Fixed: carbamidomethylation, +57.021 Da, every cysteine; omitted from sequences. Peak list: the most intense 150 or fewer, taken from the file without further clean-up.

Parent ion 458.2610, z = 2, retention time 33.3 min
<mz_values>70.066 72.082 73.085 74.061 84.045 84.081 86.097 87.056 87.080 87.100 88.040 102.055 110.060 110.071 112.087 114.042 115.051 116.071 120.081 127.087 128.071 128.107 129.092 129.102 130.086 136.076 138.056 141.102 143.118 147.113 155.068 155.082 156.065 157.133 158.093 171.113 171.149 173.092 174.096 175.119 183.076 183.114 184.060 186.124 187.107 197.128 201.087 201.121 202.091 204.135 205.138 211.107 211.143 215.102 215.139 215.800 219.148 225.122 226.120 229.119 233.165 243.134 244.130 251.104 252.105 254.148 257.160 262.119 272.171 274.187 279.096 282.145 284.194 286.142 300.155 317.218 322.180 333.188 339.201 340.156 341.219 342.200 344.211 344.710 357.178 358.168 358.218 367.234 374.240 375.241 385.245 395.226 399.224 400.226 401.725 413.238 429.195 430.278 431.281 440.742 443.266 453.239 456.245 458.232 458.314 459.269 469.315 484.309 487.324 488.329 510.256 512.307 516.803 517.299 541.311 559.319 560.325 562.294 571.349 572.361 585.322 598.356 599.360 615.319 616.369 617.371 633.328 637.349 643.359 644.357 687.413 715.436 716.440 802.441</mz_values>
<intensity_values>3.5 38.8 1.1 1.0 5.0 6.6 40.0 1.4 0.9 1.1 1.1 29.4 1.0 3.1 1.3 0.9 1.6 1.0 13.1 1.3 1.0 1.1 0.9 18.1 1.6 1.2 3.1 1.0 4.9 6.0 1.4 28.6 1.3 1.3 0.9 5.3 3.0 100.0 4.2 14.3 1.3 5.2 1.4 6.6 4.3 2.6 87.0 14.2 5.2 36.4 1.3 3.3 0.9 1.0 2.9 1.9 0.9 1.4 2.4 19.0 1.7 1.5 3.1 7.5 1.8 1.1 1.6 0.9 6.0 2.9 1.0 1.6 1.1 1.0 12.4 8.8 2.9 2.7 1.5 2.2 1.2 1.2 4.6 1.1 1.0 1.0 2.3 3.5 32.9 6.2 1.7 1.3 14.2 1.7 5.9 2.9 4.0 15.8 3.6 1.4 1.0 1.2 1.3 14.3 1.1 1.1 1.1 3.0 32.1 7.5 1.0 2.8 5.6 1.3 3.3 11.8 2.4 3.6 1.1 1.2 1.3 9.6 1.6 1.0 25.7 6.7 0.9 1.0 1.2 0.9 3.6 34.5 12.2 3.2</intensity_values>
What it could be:
  AEVEIGIGK	99%
Mods: none; Mass error: +0.2 ppm; Matched intensity: 70%; Bonds covered: 7 of 8; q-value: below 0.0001; Measured neutral mass: 914.507 Da
Explained peaks: a2+ at 173.092 | b2+ at 201.087 | Imm-L/I at 86.097 | Imm-V at 72.082 | y2+ at 204.135 | y7+ at 715.436 | y4+ at 374.240 | y5+ at 487.324 | Imm-E at 102.055 | y6+ at 616.369 | int EV at 229.119 | y1-H2O+ at 129.102 | int VEIG at 399.224 | b3+ at 300.155 | y7+ M+1 at 716.440 | y6-H2O+ at 598.356 | y3+ at 317.218 | y5+ M+1 at 488.329 | y6+ M+1 at 617.371 | y2-H2O+ at 186.124 | Imm-K-NH3 at 84.081 | y4+ M+1 at 375.241 | y1+ at 147.113 | int IG at 171.113 | b2+ M+1 at 202.091 | Imm-E-H2O at 84.045 | int IG-CO at 143.118 | y2-NH3+ at 187.107 | a2+ M+1 at 174.096 | b4+ at 429.195 | int EV-H2O at 211.107 | int EIGI at 413.238 | int EI-CO at 215.139 | y7++ at 358.218 | int VEIG M+1 at 400.226 | y6-H2O+ M+1 at 599.360 | b3-H2O+ at 282.145 | y1-NH3+ at 130.086 | int EI at 243.134 | int EI-H2O at 225.122 | b2-H2O+ at 183.076 | y2+ M+1 at 205.138 | int IGIG at 341.219 | Imm-L/I M+1 at 87.100 | Imm-V M+1 at 73.085

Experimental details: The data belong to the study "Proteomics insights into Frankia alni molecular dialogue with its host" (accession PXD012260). The sample was taken from Frankia alni ACN14a. Sample conditions: strain: ACN14a. The proteins underwent trypsin digestion. Instrument of acquisition: Q Exactive.